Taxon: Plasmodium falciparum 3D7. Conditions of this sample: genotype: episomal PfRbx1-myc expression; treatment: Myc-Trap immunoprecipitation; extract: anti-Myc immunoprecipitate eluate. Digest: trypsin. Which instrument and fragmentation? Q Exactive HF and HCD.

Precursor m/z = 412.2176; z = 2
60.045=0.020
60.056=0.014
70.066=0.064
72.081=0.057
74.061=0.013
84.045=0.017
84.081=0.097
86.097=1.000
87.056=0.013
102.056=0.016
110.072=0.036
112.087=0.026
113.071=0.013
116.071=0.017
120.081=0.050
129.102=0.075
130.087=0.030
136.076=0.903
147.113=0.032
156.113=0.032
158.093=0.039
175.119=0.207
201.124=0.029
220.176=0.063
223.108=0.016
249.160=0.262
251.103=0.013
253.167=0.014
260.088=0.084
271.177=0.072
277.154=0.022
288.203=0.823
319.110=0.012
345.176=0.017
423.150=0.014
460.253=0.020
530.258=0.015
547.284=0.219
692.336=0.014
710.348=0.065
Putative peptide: LYSGDIR
Estimated confidence: 99%
Mods: none | Chemical formula: C36H58N10O12 | Theoretical neutral mass: 822.4236 Da | Matched intensity: 84% | Protein match: Inosine-5'-monophosphate dehydrogenase (PF3D7_0920800, Q8I2U5) | Location: 477-483 | Taxon: Plasmodium falciparum | Precursor neutral mass: 822.421 Da | Order not shown by the fragments: G4-D5
Fragment assignments:
86.097: immonium L/I
136.076: immonium Y
288.203: y2
249.160: a2
547.284: y5
175.119: y1
260.088: internal SGD
271.177: y2-NH3
710.348: y6
158.093: y1-NH3
112.087: immonium R-NH3
277.154: b2
60.045: immonium S
460.253: y4
223.108: internal YS-CO
530.258: y5-NH3
692.336: y6-H2O
423.150: internal YSGD
251.103: internal YS